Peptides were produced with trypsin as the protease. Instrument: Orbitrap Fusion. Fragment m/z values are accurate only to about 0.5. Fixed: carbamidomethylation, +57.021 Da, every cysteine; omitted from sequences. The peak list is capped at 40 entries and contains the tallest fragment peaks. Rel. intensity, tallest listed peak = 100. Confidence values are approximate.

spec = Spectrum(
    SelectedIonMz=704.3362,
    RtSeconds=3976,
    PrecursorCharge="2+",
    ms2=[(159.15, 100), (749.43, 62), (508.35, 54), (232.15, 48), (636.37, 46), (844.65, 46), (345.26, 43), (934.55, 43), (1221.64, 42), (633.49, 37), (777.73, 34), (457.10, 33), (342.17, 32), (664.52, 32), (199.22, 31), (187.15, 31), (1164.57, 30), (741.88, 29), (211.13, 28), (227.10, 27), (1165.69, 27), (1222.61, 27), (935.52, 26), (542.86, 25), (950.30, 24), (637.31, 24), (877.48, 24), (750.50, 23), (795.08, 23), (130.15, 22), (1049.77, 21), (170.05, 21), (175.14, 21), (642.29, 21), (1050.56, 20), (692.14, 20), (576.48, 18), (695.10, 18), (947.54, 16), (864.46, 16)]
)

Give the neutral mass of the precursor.
1406.658 Da = 2 × (m/z − 1.00728).

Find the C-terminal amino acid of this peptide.
Arginine, i.e. R.

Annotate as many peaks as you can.
175.14 y1, 227.10 b2-NH3, 232.15 y2, 345.26 y3, 508.35 y4, 636.37 y5, 637.31 y5 M+1, 642.29 b6-NH3, 749.43 y6, 750.50 y6 M+1, 877.48 y7, 934.55 y8, 935.52 y8 M+1, 1164.57 y10, 1165.69 y10 M+1, 1221.64 y11, 1222.61 y11 M+1

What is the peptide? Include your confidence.
WGDDGQLQYLGR 99%

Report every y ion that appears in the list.
y1, y2, y3, y4, y5, y6, y7, y8, y10 and y11.

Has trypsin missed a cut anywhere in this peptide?
Missed sites: 0.